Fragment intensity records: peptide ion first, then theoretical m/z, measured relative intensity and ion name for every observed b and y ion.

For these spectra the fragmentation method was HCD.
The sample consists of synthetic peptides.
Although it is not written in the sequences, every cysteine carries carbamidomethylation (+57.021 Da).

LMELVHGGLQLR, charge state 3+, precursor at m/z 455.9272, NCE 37
175.119 14 y1
245.132 4 b2
288.203 3 y2
374.174 15 b3
390.727 70 y7 2+
416.262 3 y3
440.262 6 y8 2+
496.804 2 y9 2+
529.346 2 y4
561.325 3 y10 2+
586.367 16 y5
626.845 2 y11 2+
643.389 100 y6
780.448 61 y7
879.516 16 y8
992.600 5 y9

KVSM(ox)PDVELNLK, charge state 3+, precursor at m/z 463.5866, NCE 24
147.113 7 y1
228.171 6 b2
231.623 4 b4 2+
244.166 2 y4 2+
260.197 6 y2
308.687 1 y5 2+
315.203 9 b3
337.663 54 b6 2+
358.221 7 y6 2+
374.240 12 y3
387.197 6 b7 2+
451.718 3 b8 2+
462.238 87 b4
464.261 41 y8 2+
487.324 64 y4
537.779 3 y9 2+
616.366 100 y5
674.318 52 b6
715.435 74 y6
773.386 15 b7
830.462 11 y7
902.429 4 b8
927.515 7 y8

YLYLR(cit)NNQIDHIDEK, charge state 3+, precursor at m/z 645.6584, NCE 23
147.113 2 y1
276.155 18 y2
277.155 50 b2
321.166 1 y5 2+
391.182 2 y3
440.218 15 b3
504.266 1 y4
553.302 4 b4
556.273 2 y9 2+
613.294 15 y10 2+
641.325 2 y5
691.837 18 y11 2+
748.379 28 y12 2+
756.352 5 y6
829.910 100 y13 2+
830.410 96 b13 2+
869.436 3 y7
886.452 8 y14 2+
1225.581 3 y10

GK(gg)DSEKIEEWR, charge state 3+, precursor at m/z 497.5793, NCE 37
175.119 19 y1
300.167 4 b2
361.198 57 y2
366.687 2 y5 2+
415.194 2 b3
430.735 14 y6 2+
490.241 32 y3
495.256 3 y7 2+
502.226 1 b4
538.772 17 y8 2+
596.286 46 y9 2+
619.283 100 y4
631.268 3 b5
717.355 4 y10 2+
732.367 79 y5
860.462 24 y6
989.505 8 y7
1076.537 5 y8
1191.564 7 y9

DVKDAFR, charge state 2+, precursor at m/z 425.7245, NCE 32
175.119 14 y1
215.103 4 b2
318.677 35 y5 2+
322.187 4 y2
343.198 1 b3
368.211 15 y6 2+
393.224 43 y3
458.225 2 b4
508.251 100 y4
636.346 64 y5

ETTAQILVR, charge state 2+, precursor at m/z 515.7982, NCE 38
175.119 63 y1
231.098 8 b2
274.187 33 y2
332.145 2 b3
387.271 71 y3
403.182 1 b4
500.355 100 y4
628.414 91 y5
699.451 75 y6
800.499 67 y7
901.547 5 y8